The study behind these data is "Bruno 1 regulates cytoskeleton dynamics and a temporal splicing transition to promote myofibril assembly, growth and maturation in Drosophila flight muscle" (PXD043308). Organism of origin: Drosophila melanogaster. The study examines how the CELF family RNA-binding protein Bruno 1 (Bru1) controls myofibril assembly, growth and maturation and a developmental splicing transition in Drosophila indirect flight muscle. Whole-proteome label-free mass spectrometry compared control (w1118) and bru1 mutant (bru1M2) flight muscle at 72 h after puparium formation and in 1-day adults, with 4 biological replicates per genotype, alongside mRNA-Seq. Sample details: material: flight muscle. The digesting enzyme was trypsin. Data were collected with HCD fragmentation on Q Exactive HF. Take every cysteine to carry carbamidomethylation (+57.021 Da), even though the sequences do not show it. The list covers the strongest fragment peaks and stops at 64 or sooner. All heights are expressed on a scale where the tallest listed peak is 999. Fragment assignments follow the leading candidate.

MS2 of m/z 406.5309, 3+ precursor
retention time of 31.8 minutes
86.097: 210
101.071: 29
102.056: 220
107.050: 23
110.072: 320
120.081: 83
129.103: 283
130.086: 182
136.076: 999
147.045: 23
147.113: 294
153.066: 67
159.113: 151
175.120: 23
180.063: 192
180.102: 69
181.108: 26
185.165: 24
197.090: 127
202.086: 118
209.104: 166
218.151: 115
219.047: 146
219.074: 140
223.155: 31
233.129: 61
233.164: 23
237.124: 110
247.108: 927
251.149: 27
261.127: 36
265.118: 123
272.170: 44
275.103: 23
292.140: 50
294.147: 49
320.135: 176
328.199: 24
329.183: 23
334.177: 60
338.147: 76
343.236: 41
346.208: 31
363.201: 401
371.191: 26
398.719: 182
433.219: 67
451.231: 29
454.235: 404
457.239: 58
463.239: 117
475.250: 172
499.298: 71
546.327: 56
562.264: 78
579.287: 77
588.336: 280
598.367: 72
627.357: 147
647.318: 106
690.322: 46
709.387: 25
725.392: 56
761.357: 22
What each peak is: y1 147.11, y2 218.15, y3 346.21, y4 475.25, y5 588.34, y6 725.39, y6++ 363.20, y7++ 398.72, y8++ 463.24, y1-H2O 129.10, y1-NH3 130.09, y3-H2O 328.20, y3-NH3 329.18, y4-H2O 457.24, y8-H2O++ 454.24, b2-H2O 275.10, a1 102.06, a2 265.12, internal AH-CO 181.11, internal AH 209.10, internal HI-CO 223.16, internal HI 251.15, internal EAH-H2O 320.14, internal EAH 338.15, internal IEQ 371.19, internal EAHI 451.23, L/I immonium 86.10, Q immonium 101.07, H immonium 110.07, Y immonium 136.08
Best match: EYEAHIEQAK
Probability correct: 99%
Next best: none
PTMs: none | Chemical formula: C53H80N14O19 | Precursor error: -1.3 ppm | Bond coverage: 8 of 9 | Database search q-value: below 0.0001 | Protein match: ATPase family AAA domain-containing protein 3A homolog (bor, Q9VEX6) | Protein positions: 101-110 | Taxon: Drosophila melanogaster | Measured neutral mass: 1216.571 Da | Stretches of unproven order: E1-Y2